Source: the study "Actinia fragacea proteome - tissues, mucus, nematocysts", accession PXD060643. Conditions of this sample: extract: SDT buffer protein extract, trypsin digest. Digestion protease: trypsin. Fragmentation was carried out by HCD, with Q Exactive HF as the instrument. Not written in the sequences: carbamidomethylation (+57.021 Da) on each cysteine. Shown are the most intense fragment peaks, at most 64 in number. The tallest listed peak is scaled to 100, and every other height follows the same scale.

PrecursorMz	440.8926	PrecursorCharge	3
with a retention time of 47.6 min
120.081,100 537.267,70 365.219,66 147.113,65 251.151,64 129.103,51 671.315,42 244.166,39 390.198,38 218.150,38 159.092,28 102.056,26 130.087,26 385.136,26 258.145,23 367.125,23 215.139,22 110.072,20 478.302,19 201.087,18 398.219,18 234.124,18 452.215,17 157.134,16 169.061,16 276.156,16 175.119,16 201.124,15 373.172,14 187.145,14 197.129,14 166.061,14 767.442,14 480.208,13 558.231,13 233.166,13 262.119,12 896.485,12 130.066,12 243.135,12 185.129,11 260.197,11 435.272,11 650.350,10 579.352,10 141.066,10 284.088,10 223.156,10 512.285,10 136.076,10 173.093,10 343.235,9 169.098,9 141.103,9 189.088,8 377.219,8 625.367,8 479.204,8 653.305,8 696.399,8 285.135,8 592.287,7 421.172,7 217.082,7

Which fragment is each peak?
{"147.113": "y1+", "276.156": "y2+", "390.198": "y3+", "537.267": "y4+", "650.350": "y5+", "251.151": "b2+", "398.219": "b3+", "671.315": "b6+", "129.103": "y1-H2O+", "130.087": "y1-NH3+", "258.145": "y2-H2O+", "373.172": "y3-NH3+", "653.305": "b6-H2O+", "223.156": "a2+", "189.088": "int. TD-CO", "217.082": "int. TD", "234.124": "int. FN-CO", "262.119": "int. FN", "285.135": "int. HF", "421.172": "int. FGTD", "102.056": "immonium E", "110.072": "immonium H", "120.081": "immonium F"}

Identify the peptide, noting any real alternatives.
LHFGTDLFNEK
How sure: near certain
Another precursor seems to contribute: IAELEAAIHDLK, charge 3, m/z 441.58; its peaks: b2+ 185.129, y2+ 260.197, y4+ 512.285, y5+ 625.367, y7+ 767.442, y8+ 896.485